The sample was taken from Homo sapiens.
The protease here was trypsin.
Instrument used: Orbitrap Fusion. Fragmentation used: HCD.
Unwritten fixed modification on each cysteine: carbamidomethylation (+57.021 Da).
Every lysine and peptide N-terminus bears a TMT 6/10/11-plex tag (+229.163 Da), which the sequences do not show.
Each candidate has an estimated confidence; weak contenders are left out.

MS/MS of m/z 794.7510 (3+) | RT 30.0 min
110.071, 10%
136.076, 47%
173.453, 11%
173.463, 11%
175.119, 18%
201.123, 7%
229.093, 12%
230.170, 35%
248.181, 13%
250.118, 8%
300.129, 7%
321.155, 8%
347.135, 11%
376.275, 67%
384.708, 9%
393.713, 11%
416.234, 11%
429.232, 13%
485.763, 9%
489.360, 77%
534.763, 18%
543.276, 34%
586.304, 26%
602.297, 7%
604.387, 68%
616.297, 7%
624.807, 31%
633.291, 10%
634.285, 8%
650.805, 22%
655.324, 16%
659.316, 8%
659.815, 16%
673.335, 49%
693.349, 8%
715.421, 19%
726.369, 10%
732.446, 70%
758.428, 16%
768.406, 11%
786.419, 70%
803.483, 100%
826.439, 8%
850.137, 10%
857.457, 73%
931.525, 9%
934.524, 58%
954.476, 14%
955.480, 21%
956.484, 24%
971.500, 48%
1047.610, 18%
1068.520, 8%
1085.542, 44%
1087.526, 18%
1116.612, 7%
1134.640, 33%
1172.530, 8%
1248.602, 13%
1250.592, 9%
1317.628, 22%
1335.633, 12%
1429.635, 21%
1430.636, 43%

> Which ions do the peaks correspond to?
136.076: immonium Y
201.123: internal SI
229.093: internal NN
230.170: tag ion
300.129: internal ANN
376.275: y1
489.360: y2
586.304: b4
604.387: y3
655.324: b5-H2O
673.335: b5
715.421: y4-NH3
732.446: y4
758.428: a6
768.406: b6-H2O
786.419: b6
803.483: y5
857.457: b7
934.524: y6
954.476: b8-NH3
956.484: y15^2
971.500: b8
1047.610: y7
1068.520: b9-NH3
1085.542: b9
1134.640: y8
1248.602: b10
1317.628: b11-H2O
1335.633: b11

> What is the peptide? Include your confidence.
GPSDSIANNYSLMAQDLK
Chance of being right: 99%
Other contenders: -